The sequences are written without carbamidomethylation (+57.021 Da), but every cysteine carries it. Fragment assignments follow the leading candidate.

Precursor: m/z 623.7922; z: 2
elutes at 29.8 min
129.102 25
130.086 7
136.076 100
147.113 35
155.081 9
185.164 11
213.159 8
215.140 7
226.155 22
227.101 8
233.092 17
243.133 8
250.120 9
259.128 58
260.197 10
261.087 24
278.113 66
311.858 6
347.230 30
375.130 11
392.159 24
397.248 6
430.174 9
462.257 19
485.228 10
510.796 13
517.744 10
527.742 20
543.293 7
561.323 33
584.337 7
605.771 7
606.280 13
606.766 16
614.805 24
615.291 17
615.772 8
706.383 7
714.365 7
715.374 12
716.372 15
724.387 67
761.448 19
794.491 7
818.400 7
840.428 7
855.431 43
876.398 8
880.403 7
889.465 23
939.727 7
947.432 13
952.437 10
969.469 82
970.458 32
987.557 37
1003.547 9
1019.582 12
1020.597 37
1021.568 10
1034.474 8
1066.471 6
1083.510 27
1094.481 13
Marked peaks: 147.113 = y1 | 260.197 = y2 | 347.230 = y3 | 462.257 = y4 | 561.323 = y5 | 724.387 = y6 | 855.431 = y7 | 969.469 = y8 | 1083.510 = y9 | 278.113 = b2 | 392.159 = b3 | 129.102 = y1-H2O | 130.086 = y1-NH3 | 706.383 = y6-H2O | 952.437 = y8-NH3 | 261.087 = b2-NH3 | 375.130 = b3-NH3 | 250.120 = a2 | 136.076 = imm(Y)
Ranked matches: {"YNNMYVDSIK": 0.99}
PTMs: none; Calculated monoisotopic mass: 1245.5700 Da; Precursor error: -0.1 ppm; Bonds covered: 9 of 9; Neutral mass: 1245.570 Da

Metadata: Sample conditions: run type: standard. Fragmentation: HCD. These are synthetic peptides, not a digest.